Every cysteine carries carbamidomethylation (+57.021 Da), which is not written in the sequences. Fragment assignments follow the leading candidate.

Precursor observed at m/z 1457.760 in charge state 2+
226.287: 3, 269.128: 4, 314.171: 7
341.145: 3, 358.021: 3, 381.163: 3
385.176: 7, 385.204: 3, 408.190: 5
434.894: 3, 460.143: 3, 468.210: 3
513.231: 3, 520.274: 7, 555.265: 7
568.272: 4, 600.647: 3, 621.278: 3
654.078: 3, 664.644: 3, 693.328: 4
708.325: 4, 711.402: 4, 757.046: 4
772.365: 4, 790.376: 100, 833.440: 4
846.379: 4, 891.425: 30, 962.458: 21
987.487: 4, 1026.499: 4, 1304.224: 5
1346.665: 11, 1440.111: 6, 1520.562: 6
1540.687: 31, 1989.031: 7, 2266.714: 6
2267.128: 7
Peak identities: 693.328: y7, 790.376: y8, 891.425: y9, 962.458: y10, 1346.665: y14, 314.171: b3, 772.365: y8-H2O, 341.145: int(PGGE), 513.231: int(PGGETA)
Match: AIEITSAATAEGLQLVAEALATPGGETAMK, 60%

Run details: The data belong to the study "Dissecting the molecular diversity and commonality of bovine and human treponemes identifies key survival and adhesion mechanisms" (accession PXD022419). Recorded for this sample: organism: Treponema phagedenis; material: cell pellet. Protein cleavage by trypsin. Note that the instrument was Q Exactive.